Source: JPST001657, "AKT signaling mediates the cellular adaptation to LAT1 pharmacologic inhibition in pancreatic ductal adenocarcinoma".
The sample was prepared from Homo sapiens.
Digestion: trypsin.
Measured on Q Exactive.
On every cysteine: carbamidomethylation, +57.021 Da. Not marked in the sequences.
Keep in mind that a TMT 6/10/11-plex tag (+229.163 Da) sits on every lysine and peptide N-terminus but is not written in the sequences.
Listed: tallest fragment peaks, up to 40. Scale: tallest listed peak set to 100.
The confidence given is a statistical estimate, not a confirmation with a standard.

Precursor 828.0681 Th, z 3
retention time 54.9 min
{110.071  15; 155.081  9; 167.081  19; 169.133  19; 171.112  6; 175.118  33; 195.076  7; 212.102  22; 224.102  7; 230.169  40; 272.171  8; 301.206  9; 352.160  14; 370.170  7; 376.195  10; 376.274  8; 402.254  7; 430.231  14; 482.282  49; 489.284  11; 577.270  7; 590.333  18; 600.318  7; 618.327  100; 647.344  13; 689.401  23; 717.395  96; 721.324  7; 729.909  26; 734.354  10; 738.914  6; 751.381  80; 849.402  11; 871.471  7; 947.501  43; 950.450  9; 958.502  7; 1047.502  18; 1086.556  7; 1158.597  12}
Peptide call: ATSEVPGSQAS[+79.9663]PNPVPGDGLHR (prob. 0.99)
Precursor mass error: -1.1 ppm
Backbone bonds with an ion: 13 of 21
Source protein: Target of EGR1 protein 1 (TOE1, Q96GM8)
Species: Homo sapiens
Observed mass: 2481.182 Da
Annotation: y1 at 175.12, y4 at 482.28, y7 at 751.38, y7^2 at 376.20, y9 at 947.50, y11 at 1158.60, b1 at 301.21, b2 at 402.25, b3 at 489.28, b4 at 618.33, b5 at 717.40, b7 at 871.47, b8 at 958.50, b9 at 1086.56, y7-NH3 at 734.35, b4-H2O at 600.32, a4 at 590.33, a5 at 689.40, internal PG at 155.08, internal GL at 171.11, internal PN at 212.10, internal PGSQ at 370.17, internal PGDGLH at 577.27, imm. H at 110.07, tag ion at 230.17